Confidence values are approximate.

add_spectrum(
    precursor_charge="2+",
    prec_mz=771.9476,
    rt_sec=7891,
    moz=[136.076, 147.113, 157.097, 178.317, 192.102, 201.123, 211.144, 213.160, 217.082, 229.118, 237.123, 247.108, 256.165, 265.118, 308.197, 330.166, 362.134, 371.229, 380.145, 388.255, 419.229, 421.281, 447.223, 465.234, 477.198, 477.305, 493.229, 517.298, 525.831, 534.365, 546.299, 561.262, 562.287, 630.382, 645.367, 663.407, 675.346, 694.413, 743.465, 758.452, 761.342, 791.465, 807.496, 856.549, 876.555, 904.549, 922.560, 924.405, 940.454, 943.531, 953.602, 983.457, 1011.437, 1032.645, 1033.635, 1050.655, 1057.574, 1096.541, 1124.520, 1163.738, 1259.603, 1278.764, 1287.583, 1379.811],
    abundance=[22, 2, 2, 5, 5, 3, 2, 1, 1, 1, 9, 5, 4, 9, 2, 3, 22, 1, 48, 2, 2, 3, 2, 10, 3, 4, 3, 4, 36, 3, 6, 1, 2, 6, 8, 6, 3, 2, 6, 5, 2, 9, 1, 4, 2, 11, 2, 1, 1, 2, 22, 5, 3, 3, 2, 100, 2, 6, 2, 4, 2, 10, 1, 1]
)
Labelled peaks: 147.113 -> y1 +K, 388.255 -> y3 +QI, 517.298 -> y4 +E, 630.382 -> y5 +L, 743.465 -> y6 +L, 856.549 -> y7 +L, 953.602 -> y8 +P, 477.305 -> y8^2+, 1050.655 -> y9 +P, 525.831 -> y9^2+, 1163.738 -> y10 +L, 1278.764 -> y11 +D, 1379.811 -> y12 +T, 265.118 -> b2 +YT, 380.145 -> b3 +D, 493.229 -> b4 +L, 371.229 -> y3-17, 1032.645 -> y9-18, 1033.635 -> y9-17, 247.108 -> b2-18, 362.134 -> b3-18, 237.123 -> a2, 465.234 -> a4, 201.123 -> int. DL-28, 211.144 -> int. LP, 217.082 -> int. TD, 229.118 -> int. DL, 308.197 -> int. LPP, 330.166 -> int. TDL, 421.281 -> int. LPPL, 534.365 -> int. PPLLL, 663.407 -> int. PPLLLE, 694.413 -> int. PLLLEQ, 136.076 -> Y immonium
Best candidate: YTDLPPLLLEQIK
Probability: 90%
Modified residues: none
Calculated mass: 1541.8705 Da
Mass error: +6.6 ppm
Bond coverage: 11 of 12
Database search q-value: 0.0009
Measured neutral mass: 1541.881 Da
Residues whose order the peaks leave open: Q11-I12

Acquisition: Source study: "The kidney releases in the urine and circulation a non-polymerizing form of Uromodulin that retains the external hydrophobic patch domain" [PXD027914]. The sample: organism: Homo sapiens; method: Orbitrap Fusion Lumos, trypsin digest, EThcD. Cleavage enzyme: trypsin. Dissociation method: HCD.